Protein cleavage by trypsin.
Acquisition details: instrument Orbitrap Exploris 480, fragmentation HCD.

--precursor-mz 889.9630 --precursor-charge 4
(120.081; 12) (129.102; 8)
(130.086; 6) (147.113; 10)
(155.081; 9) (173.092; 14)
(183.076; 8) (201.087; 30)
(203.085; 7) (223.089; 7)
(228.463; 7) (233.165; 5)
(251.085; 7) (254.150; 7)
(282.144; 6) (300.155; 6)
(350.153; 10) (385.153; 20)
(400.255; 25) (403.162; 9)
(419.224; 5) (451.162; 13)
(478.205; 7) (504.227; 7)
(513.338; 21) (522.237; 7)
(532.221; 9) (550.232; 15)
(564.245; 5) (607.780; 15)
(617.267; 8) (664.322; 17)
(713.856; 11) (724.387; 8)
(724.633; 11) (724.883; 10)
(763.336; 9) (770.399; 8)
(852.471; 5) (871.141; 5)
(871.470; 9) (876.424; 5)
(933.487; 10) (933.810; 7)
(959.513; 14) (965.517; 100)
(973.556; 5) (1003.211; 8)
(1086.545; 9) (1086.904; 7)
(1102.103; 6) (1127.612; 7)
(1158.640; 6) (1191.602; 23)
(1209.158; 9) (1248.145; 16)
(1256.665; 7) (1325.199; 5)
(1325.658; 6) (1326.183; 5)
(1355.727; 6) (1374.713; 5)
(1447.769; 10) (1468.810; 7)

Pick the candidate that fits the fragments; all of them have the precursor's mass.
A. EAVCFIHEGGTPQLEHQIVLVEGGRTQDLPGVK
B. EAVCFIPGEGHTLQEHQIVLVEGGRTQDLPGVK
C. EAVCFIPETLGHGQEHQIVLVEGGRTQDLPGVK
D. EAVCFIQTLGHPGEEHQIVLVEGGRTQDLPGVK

The peptide is EAVCFIPGEGHTLQEHQIVLVEGGRTQDLPGVK (B). The matched b and y ions number 18 for A, 20 for B, 17 for C and 17 for D.

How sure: 99%
Fragment annotation:
  965.52 y27^3+
  201.09 b2
  400.26 y4
  513.34 y5
  385.15 b4-H2O
  550.23 b5
  173.09 a2
  120.08 imm. F
  1447.77 y27^2+
  147.11 y1
  350.15 VCF internal
  871.47 y24^3+ isotope
  403.16 b4
  532.22 b5-H2O
  1209.16 y22^2+
  155.08 PG internal
  1086.55 y30^3+
  183.08 b2-H2O
  1003.21 y28^3+
  129.10 y1-H2O
  223.09 CF-CO internal
  251.09 CF internal
  522.24 a5
  1256.67 y12
  203.09 VC internal
  478.21 PGEGH internal
  1468.81 y14
  254.15 PGV internal
  1127.61 y11
  1355.73 y13
  300.16 b3
  1158.64 y21^2+
  282.14 b3-H2O
  1102.10 y20^2+
  130.09 y1-NH3
  871.14 y24^3+
  973.56 y18^2+